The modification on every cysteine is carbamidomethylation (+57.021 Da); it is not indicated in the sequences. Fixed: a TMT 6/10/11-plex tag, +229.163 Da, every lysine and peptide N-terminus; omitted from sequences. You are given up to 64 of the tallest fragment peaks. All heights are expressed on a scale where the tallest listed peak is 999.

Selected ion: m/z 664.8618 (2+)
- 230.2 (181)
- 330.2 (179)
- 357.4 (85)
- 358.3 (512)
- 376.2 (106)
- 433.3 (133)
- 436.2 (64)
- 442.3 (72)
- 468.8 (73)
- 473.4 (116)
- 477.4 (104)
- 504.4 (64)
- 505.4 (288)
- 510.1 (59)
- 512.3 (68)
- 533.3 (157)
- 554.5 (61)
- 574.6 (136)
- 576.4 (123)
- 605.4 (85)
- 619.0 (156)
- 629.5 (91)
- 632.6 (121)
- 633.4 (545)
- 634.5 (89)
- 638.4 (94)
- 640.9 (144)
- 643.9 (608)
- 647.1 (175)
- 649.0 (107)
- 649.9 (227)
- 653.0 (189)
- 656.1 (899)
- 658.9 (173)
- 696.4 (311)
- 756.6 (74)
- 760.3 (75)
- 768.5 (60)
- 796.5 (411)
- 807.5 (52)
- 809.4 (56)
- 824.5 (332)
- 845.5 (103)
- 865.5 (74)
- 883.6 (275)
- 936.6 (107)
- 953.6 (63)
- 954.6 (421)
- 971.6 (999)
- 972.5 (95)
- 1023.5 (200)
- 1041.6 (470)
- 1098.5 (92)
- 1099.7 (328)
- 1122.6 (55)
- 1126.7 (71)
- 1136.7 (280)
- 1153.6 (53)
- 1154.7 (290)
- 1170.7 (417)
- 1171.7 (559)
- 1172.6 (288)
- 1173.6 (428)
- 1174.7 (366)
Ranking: {"QFQYSASLR": "confident"}
Precursor mass error: +0.2 ppm | Explained intensity: 54% | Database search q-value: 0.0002 | Species: Homo sapiens
Fragment annotation:
- 230.2 (181) = unassigned
- 330.2 (179) = a1
- 357.4 (85) = y3-H2O
- 358.3 (512) = b1
- 376.2 (106) = unassigned
- 433.3 (133) = unassigned
- 436.2 (64) = unassigned
- 442.3 (72) = unassigned
- 468.8 (73) = unassigned
- 473.4 (116) = unassigned
- 477.4 (104) = a2 or y8-H2O 2+
- 504.4 (64) = unassigned
- 505.4 (288) = b2
- 510.1 (59) = unassigned
- 512.3 (68) = unassigned
- 533.3 (157) = y5
- 554.5 (61) = unassigned
- 574.6 (136) = unassigned
- 576.4 (123) = unassigned
- 605.4 (85) = a3
- 619.0 (156) = unassigned
- 629.5 (91) = unassigned
- 632.6 (121) = unassigned
- 633.4 (545) = b3
- 634.5 (89) = b3 13C
- 638.4 (94) = unassigned
- 640.9 (144) = unassigned
- 643.9 (608) = unassigned
- 647.1 (175) = unassigned
- 649.0 (107) = unassigned
- 649.9 (227) = unassigned
- 653.0 (189) = unassigned
- 656.1 (899) = parent-H2O 2+
- 658.9 (173) = unassigned
- 696.4 (311) = y6
- 756.6 (74) = unassigned
- 760.3 (75) = unassigned
- 768.5 (60) = a4
- 796.5 (411) = b4
- 807.5 (52) = y7-NH3
- 809.4 (56) = unassigned
- 824.5 (332) = y7
- 845.5 (103) = unassigned
- 865.5 (74) = b5-H2O
- 883.6 (275) = b5
- 936.6 (107) = b6-H2O
- 953.6 (63) = y8-H2O
- 954.6 (421) = b6
- 971.6 (999) = y8
- 972.5 (95) = y8 13C
- 1023.5 (200) = b7-H2O
- 1041.6 (470) = b7
- 1098.5 (92) = unassigned
- 1099.7 (328) = unassigned
- 1122.6 (55) = unassigned
- 1126.7 (71) = a8
- 1136.7 (280) = b8-H2O
- 1153.6 (53) = unassigned
- 1154.7 (290) = b8
- 1170.7 (417) = unassigned
- 1171.7 (559) = unassigned
- 1172.6 (288) = unassigned
- 1173.6 (428) = unassigned
- 1174.7 (366) = unassigned

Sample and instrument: The sample was taken from Homo sapiens. The sample: run type: fraction series; strain: Jurkat; material: cells; health: T-cell acute lymphoblastic leukemia cell line; time: 4 hours; tmt channels: vehicle (DMSO) x3, ALV1 1 µM, ALV2 1 µM; fraction: 23. Digestion enzyme: trypsin. Precursors were fragmented using CID; instrument: Orbitrap Fusion Lumos. Fragment masses are of low resolution, good to about 0.5 m/z.